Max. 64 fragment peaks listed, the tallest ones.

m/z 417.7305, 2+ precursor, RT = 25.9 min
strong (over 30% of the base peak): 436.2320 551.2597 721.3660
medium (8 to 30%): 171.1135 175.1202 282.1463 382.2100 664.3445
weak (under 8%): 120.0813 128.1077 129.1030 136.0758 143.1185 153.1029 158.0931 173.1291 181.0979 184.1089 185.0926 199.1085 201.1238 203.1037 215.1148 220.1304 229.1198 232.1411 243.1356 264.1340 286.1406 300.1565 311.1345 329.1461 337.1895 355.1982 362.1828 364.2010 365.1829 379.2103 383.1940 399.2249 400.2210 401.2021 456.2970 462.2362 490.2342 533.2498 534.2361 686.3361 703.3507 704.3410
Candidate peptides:
1. LGETMKR (0.95)
PTMs: none | Elemental formula: C34H63N11O11S | Matched intensity: 51% | Cleavages seen: 5 of 6 | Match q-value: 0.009 | Protein match: Sulfite reductase, dissimilatory-type subunit alpha (dsvA, P45574) | Location: 379-385 | Protein's organism: Nitratidesulfovibrio vulgaris | Precursor neutral mass: 833.446 Da | Order not fixed by the main ion series: M5-K6
Assigned peaks: 143.1185 a2, 153.1029 b2-H2O, 158.0931 y1-NH3, 171.1135 b2, 175.1202 y1, 282.1463 b3-H2O, 300.1565 b3, 383.1940 b4-H2O, 401.2021 b4, 490.2342 internal ETMK, 664.3445 y5, 703.3507 y6-H2O, 704.3410 y6-NH3, 721.3660 y6

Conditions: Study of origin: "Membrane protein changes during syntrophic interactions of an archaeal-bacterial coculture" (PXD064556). The study's record names Nitratidesulfovibrio vulgaris str. Hildenborough and Methanococcus maripaludis S2. Recorded for this sample: material: whole cells; medium: CCMA medium, anaerobic, 37 °C; time: stationary phase. Proteolysis: trypsin. Precursors were fragmented using HCD; instrument: Orbitrap Exploris 480.